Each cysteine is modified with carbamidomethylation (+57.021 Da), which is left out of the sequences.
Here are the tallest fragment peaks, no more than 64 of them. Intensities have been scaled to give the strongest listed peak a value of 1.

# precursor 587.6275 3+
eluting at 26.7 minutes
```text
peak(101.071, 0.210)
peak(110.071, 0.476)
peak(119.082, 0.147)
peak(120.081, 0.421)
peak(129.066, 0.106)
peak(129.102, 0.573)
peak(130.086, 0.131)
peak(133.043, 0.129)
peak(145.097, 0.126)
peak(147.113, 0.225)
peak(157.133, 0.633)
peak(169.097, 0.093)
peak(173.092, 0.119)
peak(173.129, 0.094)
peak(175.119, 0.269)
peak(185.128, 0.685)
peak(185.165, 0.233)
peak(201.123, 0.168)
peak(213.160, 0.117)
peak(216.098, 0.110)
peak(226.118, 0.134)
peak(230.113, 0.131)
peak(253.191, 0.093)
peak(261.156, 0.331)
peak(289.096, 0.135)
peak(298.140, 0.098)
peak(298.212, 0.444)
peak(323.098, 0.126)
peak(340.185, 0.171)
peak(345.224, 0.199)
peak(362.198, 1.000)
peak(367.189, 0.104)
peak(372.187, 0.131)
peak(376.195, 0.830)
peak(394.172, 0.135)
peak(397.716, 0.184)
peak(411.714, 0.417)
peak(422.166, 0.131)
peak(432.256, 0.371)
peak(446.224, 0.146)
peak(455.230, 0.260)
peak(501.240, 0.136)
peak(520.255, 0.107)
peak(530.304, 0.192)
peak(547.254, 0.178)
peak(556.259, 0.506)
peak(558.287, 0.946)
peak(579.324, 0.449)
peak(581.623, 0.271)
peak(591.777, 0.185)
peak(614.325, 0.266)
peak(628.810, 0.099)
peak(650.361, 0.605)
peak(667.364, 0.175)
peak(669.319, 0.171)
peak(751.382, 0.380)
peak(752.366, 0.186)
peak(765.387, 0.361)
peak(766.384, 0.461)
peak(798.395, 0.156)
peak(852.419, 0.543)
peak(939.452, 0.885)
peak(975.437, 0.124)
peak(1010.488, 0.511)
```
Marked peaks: 175.12 is y1, 345.22 is y3, 432.26 is y4, 579.32 is y5, 650.36 is y6, 765.39 is y7, 852.42 is y8, 939.45 is y9, 1010.49 is y10, 766.38 is y14²⁺, 230.11 is b2, 501.24 is b4, 614.33 is b5, 751.38 is b6, 376.20 is b6²⁺, 411.71 is b7²⁺, 455.23 is b8²⁺, 556.26 is b10²⁺, 591.78 is b11²⁺, 367.19 is b6-H2O²⁺, 446.22 is b8-H2O²⁺, 547.25 is b10-H2O²⁺, 581.62 is p-H2O³⁺, 101.07 is imm Q, 110.07 is imm H, 120.08 is imm F
Assignment: TQDRLHASSDAFSGLR
Match probability: 99%
PTMs: none
Chemical formula: C73H117N25O26
Calculated monoisotopic mass: 1759.8602 Da
Precursor error: +0.3 ppm
Explained intensity: 52%
Protein: Coiled-coil domain-containing protein 141 (CCDC141, Q6ZP82)
Organism: Homo sapiens
Order taken from the database: T1-Q2, D3-R4, G14-L15

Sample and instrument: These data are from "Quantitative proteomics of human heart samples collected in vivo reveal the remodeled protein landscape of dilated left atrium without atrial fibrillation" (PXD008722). The sample is from Homo sapiens. Sample conditions: material: right atrium biopsy; clinical group: mitral valve regurgitation; fraction: 10. The protein sample was treated with trypsin for digestion. Setup: Q Exactive, HCD.